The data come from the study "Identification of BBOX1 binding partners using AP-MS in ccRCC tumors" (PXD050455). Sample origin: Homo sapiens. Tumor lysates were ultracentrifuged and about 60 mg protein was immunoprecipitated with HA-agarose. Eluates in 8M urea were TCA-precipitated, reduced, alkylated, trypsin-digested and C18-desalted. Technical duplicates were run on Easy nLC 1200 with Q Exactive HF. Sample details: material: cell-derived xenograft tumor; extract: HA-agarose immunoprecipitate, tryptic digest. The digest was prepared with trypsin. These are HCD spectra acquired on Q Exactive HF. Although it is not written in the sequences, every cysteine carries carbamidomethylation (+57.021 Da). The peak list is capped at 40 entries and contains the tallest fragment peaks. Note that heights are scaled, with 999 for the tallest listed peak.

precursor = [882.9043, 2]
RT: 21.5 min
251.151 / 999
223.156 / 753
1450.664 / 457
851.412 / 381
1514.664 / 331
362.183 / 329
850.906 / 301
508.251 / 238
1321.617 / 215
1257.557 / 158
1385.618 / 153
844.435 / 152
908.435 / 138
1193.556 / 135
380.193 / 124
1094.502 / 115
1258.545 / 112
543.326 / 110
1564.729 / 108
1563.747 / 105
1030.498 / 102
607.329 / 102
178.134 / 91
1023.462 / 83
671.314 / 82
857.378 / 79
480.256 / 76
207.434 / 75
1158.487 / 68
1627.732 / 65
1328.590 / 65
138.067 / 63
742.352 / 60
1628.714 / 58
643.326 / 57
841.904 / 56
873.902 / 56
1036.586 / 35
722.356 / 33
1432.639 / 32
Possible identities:
1. HLEGAYADWDVVM[Oxidation]SR, 99%
Mods: oxidation on M13 | Calculated monoisotopic mass: 1763.7937 Da | Error: +0.2 ppm | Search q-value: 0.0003 | Protein: Gamma-butyrobetaine dioxygenase (BBOX1, O75936) | Position in protein: 361-375 | Organism: Homo sapiens | Precursor neutral mass: 1763.794 Da | Residues whose order the peaks leave open: V12-R15
Peaks accounted for:
ion	m/z
a2+	223.16
b2+	251.15
b3-H2O+	362.18
b3+	380.19
a5+	480.26
b5+	508.25
y5-CH4SO+	543.33
y5+	607.33
b6+	671.31
y6+	722.36
b7+	742.35
y7-CH4SO+	844.44
precursor-CH4SO++	850.91
precursor-CH4SO++ isotope	851.41
b8+	857.38
precursor-H2O++	873.90
y7+	908.44
y8+	1023.46
y9-CH4SO+	1030.50
y9+	1094.50
b10+	1158.49
y10-CH4SO+	1193.56
b11+	1257.56
y12-CH4SO+	1321.62
y11+	1328.59
y12+	1385.62
y13-CH4SO+	1450.66
y13+	1514.66
y14-CH4SO+	1563.75
y14+	1627.73